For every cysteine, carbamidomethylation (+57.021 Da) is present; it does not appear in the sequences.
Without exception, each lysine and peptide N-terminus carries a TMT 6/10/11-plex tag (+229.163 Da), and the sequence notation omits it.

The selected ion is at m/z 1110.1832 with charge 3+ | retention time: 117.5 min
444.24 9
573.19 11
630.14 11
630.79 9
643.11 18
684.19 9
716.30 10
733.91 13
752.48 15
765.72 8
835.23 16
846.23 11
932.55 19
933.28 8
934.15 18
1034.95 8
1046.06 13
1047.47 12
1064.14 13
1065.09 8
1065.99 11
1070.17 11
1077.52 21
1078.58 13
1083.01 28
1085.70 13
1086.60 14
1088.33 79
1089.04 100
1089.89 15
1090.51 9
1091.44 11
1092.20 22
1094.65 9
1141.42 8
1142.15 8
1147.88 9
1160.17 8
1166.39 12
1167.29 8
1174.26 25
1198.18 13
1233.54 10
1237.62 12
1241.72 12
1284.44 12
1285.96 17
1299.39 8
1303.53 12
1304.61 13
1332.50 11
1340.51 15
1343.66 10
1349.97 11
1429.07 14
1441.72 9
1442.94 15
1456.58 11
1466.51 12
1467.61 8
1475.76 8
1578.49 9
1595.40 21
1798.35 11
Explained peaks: 630.14 y6; 846.23 y8; 933.28 y9; 1046.06 y10; 1174.26 y11; 1303.53 y12; 1466.51 y13; 733.91 y13++; 1595.40 y14; 1304.61 y23++; 1442.94 y25++; 573.19 b3; 1284.44 b9; 716.30 b10++; 765.72 b11++; 1077.52 b16++; 1141.42 b17++; 1198.18 b18++; 1241.72 b19++; 1441.72 b23++; 1340.51 b21-H2O++; 1467.61 y13 iso1
Peptide: VDEFPLCGHM[Oxidation]VSDEYEQLSSEALEAAR at M+1
Reliability: fairly high
Modifications: oxidation on M10
Theoretical neutral mass: 3326.5274 Da
Explained intensity: 30%
Backbone bonds with an ion: 15 of 26
Precursor neutral mass: 3327.528 Da (M+1 peak)
Residues whose order the peaks leave open: V1-D2, P5-H9, S12-D13, S20-E21, A22-L23, E24-R27

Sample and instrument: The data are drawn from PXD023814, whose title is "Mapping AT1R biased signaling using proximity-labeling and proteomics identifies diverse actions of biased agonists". Organism: Homo sapiens. Conditions of this sample: material: cells (streptavidin-enriched proximity-labeled proteins); genotype: doxycycline-inducible AT1R-APEX overexpression; extract: biotin-streptavidin enrichment; method: TMT multiplexed labeling, Orbitrap. Cleavage enzyme: trypsin. The experiment used CID for fragmentation. The fragment scans are low resolution (about ±0.5 m/z).